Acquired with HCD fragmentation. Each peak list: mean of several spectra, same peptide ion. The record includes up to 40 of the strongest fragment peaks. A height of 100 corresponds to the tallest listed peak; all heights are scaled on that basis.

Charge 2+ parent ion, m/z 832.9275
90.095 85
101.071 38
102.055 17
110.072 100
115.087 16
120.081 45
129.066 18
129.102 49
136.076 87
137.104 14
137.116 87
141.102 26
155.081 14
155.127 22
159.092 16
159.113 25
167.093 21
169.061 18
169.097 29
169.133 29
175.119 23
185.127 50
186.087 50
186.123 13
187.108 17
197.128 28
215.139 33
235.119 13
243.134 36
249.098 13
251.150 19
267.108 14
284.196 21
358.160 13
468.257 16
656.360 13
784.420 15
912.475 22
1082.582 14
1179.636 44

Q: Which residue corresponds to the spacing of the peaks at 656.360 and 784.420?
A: The distance between the peaks is 128.060, which fits the residue mass of glutamine (Q), 128.059.

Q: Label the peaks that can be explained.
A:
* 101.071 = Q immonium
* 102.055 = E immonium
* 185.127 = y1
* 215.139 = a2
* 243.134 = b2
* 284.196 = y2
* 358.160 = b3
* 656.360 = y6
* 784.420 = y7
* 912.475 = y8
* 1082.582 = y10
* 1179.636 = y11

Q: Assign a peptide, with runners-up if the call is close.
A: LEDQPAVQQAATEVR(+10.01)
Assignment confidence: 99%